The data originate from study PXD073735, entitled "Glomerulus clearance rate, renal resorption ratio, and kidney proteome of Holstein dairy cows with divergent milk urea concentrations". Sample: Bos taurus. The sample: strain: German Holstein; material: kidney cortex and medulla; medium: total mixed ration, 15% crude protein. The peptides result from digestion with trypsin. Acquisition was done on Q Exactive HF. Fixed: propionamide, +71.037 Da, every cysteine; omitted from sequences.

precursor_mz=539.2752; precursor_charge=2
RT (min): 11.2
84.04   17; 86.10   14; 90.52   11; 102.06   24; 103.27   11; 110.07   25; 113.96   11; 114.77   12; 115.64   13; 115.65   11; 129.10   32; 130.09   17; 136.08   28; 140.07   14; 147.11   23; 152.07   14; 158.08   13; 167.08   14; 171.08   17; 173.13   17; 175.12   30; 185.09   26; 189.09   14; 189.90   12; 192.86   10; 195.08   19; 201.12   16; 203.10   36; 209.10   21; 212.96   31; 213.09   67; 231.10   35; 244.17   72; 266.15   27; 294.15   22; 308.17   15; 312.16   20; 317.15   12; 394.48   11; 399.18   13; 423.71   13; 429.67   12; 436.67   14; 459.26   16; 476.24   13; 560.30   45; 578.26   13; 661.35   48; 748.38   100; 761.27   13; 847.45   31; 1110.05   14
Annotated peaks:
m/z 147.11: y1+
m/z 244.17: y2+
m/z 459.26: y4+
m/z 560.30: y5+
m/z 661.35: y6+
m/z 748.38: y7+
m/z 847.45: y8+
m/z 231.10: b2+
m/z 129.10: y1-H2O+
m/z 130.09: y1-NH3+
m/z 213.09: b2-H2O+
m/z 312.16: b3-H2O+
m/z 399.18: b4-H2O+
m/z 102.06: a1+
m/z 203.10: a2+
m/z 171.08: internal-ST-H2O
m/z 173.13: internal-TV-CO
m/z 189.09: internal-ST
m/z 201.12: internal-TV
m/z 317.15: internal-TSQ
m/z 84.04: imm(E-H2O)
Peptide call: ETVSTTSQPK [99%]
Modified residues: none | Elemental formula: C44H76N12O19 | Mass error: +0.8 ppm | Source protein: tRNA wybutosine-synthesizing protein 3 homolog (TYW3, Q5E9U4) | Position in protein: 199-208 | Protein's organism: Bos taurus | Precursor neutral mass: 1076.536 Da